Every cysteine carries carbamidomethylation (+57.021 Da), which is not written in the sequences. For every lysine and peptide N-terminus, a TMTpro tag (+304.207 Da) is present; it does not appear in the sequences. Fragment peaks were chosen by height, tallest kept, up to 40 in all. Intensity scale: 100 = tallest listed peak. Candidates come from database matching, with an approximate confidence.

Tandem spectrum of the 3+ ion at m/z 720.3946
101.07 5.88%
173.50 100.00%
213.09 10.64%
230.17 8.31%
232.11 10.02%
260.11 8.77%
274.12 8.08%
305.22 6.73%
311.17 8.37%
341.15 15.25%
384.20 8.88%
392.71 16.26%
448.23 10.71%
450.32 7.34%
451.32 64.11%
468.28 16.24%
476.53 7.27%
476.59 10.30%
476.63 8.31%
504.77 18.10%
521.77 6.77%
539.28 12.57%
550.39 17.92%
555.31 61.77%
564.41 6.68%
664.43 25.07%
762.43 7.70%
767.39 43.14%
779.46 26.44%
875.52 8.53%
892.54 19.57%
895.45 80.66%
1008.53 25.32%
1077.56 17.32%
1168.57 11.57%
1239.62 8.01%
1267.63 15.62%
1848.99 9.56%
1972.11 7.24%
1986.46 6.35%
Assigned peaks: 101.07 imm Q | 213.09 internal-PD | 232.11 internal-CV-CO | 260.11 internal-CV | 274.12 internal-LC | 305.22 cleaved tag | 341.15 internal-PDQ | 451.32 y1 | 468.28 b1 | 550.39 y2 | 555.31 b2 | 664.43 y3 | 762.43 y4-NH3 | 767.39 b4 | 779.46 y4 | 875.52 y5-NH3 | 892.54 y5 | 895.45 b5 | 1008.53 b6 | 1168.57 b7 | 1267.63 b8
Sequence: YSPDQLCVLDNVK
Posterior probability: 0.99
Calculated monoisotopic mass: 2158.1589 Da
Precursor error: +1.4 ppm
Explained intensity: 64%
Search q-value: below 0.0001
From protein: HEAT repeat-containing protein 3 (Heatr3, Q8BQM4)
Residues: 648-660
Protein's organism: Mus musculus

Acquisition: The biological material was derived from Mus musculus. Protease used: trypsin. Acquisition: HCD on Orbitrap Fusion.